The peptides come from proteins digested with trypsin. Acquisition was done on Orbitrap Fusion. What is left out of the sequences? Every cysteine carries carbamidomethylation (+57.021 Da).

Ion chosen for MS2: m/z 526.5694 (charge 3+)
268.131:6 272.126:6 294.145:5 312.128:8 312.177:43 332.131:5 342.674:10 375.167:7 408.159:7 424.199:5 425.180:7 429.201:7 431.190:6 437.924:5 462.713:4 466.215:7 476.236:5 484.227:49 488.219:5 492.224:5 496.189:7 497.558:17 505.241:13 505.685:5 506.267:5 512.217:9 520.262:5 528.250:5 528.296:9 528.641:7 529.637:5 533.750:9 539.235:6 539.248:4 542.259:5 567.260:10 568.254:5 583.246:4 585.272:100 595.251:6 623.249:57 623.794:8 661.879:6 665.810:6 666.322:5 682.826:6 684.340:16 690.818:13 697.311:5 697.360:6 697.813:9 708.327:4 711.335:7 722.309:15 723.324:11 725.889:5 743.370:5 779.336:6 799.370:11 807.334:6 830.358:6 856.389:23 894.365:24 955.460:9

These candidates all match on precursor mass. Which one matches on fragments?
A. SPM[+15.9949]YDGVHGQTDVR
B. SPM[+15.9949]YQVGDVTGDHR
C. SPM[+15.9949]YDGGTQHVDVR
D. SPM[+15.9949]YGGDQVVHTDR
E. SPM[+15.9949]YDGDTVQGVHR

Choice B (SPM[+15.9949]YQVGDVTGDHR).

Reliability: 0.98
Fragment assignments: 272.13: int VGD | 312.18: y2 | 332.13: b3 | 342.67: y6^2 | 408.16: int PM[+15.9949]Y | 431.19: b4-CH4SO | 466.22: y4-H2O | 484.23: y4 | 497.56: y13^3 | 505.24: parent-CH4SO^3 | 533.75: y10-NH3^2 | 542.26: y10^2 | 567.26: y5-H2O | 585.27: y5 | 595.25: a5 | 623.25: b5 | 623.79: y11^2 | 684.34: y6 | 697.31: y12^2 | 722.31: b6 | 779.34: b7 | 799.37: y7 | 856.39: y8 | 894.37: b8 | 955.46: y9